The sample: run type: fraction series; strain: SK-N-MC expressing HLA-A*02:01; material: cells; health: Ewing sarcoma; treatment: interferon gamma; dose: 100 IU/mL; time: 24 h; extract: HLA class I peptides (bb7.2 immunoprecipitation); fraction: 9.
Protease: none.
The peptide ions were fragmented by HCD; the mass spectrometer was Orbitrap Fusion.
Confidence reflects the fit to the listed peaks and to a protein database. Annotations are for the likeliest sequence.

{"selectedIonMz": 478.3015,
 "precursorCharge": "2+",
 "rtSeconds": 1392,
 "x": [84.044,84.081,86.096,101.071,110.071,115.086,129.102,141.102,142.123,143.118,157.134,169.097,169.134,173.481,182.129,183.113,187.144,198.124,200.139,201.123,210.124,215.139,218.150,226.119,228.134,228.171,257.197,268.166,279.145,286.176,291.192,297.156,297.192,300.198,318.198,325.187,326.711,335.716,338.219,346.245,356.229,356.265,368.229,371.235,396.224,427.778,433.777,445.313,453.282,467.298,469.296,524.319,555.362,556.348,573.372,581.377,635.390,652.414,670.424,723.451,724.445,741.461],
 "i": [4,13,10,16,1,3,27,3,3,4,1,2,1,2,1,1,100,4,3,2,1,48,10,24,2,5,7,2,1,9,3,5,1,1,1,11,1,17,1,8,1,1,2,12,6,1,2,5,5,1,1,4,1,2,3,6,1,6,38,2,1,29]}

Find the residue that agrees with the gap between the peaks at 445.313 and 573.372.
That is a gap of 128.059, so it matches glutamine (Q) (residue mass 128.059).

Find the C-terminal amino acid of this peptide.
Residue: alanine (A).

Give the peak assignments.
a2 (187.14), b2 (215.14), y6 (670.42), y7 (741.46), PQ internal (226.12), y6++ (335.72), Imm-Q (101.07), Imm-K-NH3 (84.08), y7++ (371.24), PQV internal (325.19), Imm-L/I (86.10), y2 (218.15), b3 (286.18), y3 (346.25), KK internal (257.20), PQVKK internal (581.38), APQV internal (396.22), APQ internal (297.16), VK internal (228.17), PQVK internal (453.28), y4 (445.31), Imm-Q-NH3 (84.04), PQ-CO internal (198.12), AP-CO internal (141.10), y5 (573.37), y2-H2O (200.14), AP internal (169.10), b8++ (433.78), y2-NH3 (201.12), y5-NH3 (556.35), QV internal (228.13), b3-H2O (268.17), VKK internal (356.27), y8++ (427.78), p-H2O++ (469.30), QVK internal (356.23)

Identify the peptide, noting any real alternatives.
TLAPQVKKA
Conf.: confident, 99%

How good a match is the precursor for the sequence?
The deviation from the calculated m/z of 478.3004 is +2.3 ppm.

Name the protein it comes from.
Exonuclease V (EXO5, Q9H790), residues 364 to 372.

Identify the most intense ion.
It is a2 at m/z 187.144: the first 2 residues (TL), charge 1+, minus CO.